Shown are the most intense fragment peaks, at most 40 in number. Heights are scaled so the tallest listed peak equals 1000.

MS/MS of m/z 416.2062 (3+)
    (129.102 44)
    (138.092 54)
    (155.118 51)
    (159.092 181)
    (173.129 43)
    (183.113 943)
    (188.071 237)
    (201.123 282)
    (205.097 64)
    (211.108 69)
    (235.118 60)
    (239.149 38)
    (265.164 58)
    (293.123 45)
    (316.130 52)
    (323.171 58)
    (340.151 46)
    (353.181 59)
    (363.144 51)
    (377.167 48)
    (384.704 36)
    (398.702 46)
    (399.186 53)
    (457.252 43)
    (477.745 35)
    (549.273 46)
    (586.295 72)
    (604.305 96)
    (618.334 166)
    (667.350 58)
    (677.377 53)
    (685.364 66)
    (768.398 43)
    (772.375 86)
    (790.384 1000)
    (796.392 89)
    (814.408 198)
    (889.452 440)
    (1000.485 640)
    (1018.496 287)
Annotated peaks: 205.10 [y1 +W] | 618.33 [y4 +RKE] | 790.38 [y6 +GD] | 889.45 [y7 +V] | 1018.50 [y8 +E] | 316.13 [y2-18] | 772.38 [y6-18] | 1000.49 [y8-18] | 211.11 [b2-18] | 340.15 [b3-18] | 201.12 [a2] | 457.25 [internal GDRK] | 159.09 [imm(W)]
Best candidate: EVEVGDRKEW
Match probability: 99%
PTMs: none
Elemental formula: C54H83N15O19
Error: -1.8 ppm
Explained intensity: 56%
Backbone bonds with an ion: 5 of 9

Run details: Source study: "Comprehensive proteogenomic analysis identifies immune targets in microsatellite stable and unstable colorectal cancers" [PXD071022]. Source species: Homo sapiens. Conditions of this sample: material: primary tumor tissue (large intestine); clinical group: colorectal adenocarcinoma; extract: HLA class I peptides (W6/32 immunoprecipitation). Data were acquired on peptides that had not been treated with a protease. MS instrument: Orbitrap Ascend.